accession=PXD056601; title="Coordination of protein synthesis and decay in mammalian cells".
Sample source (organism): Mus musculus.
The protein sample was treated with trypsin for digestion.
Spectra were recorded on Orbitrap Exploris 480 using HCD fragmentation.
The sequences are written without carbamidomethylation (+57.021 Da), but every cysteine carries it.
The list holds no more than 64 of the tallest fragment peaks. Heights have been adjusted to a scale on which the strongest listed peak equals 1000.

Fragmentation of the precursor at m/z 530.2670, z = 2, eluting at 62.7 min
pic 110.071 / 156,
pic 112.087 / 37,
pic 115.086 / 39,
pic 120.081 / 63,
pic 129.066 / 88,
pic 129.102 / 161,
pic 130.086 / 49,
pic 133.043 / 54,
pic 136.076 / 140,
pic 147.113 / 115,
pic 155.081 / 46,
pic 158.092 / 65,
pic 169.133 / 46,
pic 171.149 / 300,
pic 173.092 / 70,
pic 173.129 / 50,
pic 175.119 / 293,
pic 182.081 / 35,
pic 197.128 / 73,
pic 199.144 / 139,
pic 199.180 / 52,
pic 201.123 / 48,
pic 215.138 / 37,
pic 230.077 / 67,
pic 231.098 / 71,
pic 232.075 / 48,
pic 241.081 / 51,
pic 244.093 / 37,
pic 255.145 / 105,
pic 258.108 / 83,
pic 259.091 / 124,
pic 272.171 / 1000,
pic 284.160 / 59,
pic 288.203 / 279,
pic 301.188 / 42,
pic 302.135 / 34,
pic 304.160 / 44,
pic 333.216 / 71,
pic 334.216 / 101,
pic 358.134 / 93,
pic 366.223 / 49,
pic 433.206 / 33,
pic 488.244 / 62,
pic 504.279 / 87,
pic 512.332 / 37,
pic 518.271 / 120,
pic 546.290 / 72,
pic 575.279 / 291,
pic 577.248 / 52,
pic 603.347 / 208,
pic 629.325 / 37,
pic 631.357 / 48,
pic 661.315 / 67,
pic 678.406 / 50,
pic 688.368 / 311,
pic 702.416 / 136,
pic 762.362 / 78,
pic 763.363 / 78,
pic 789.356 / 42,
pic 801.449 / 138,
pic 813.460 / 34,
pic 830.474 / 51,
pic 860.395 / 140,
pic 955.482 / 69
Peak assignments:
ion	m/z
y1 +R	175.12
y2 +P	272.17
y4 +SE	488.24
y5 +S	575.28
y6 +L	688.37
y7 +L	801.45
b2 +EE	259.09
y1-NH3	158.09
y2-NH3	255.15
b2-H2O	241.08
a2	231.10
Imm-R-NH3	112.09
Proposed sequence: EELLSSEPR
Assignment confidence: confident
Molecular formula: C44H74N12O18 | Monoisotopic mass: 1058.5244 Da | Precursor mass error: -4.7 ppm | Intensity explained: 38% | Cleavages seen: 6 of 8 | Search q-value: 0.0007 | Source protein: Oxidation resistance protein 1 (Oxr1, Q4KMM3) | Position in protein: 350-358 | Precursor neutral mass: 1058.519 Da | Residues whose order the peaks leave open: S6-E7
Another precursor seems to contribute: NKHEAMITDLEER/3 at m/z 529.26, with y2 304.16, y3 433.21, y4 546.29, y5 661.32, y6 762.36